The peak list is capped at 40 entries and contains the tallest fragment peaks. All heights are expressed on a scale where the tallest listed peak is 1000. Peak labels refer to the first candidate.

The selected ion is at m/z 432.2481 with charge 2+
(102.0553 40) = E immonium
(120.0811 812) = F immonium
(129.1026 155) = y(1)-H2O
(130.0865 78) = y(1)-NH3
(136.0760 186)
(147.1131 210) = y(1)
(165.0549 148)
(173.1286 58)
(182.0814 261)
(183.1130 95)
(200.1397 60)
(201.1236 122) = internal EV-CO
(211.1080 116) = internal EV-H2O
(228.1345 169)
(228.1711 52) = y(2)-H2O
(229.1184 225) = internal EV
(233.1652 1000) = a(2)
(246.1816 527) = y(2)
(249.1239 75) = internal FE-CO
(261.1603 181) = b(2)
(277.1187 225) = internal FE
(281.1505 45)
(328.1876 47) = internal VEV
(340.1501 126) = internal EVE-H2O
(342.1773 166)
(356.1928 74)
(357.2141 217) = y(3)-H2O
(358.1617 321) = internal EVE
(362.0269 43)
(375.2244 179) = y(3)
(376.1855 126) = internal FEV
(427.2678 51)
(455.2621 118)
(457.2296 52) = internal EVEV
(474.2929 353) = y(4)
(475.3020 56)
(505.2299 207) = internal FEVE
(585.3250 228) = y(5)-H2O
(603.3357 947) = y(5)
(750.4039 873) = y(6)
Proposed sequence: LFEVEVK [very high]
Elemental formula: C41H66N8O12; Calculated mass: 862.4800 Da; Mass error: +1.9 ppm; Matched intensity: 83%; Measured neutral mass: 862.482 Da; Order taken from the database: none

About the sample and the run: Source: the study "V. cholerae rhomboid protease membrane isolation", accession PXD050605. Sampled organism(s): Vibrio cholerae O1 biovar El Tor str. N16961. The digesting enzyme was trypsin. Spectrometer: Orbitrap Fusion Lumos.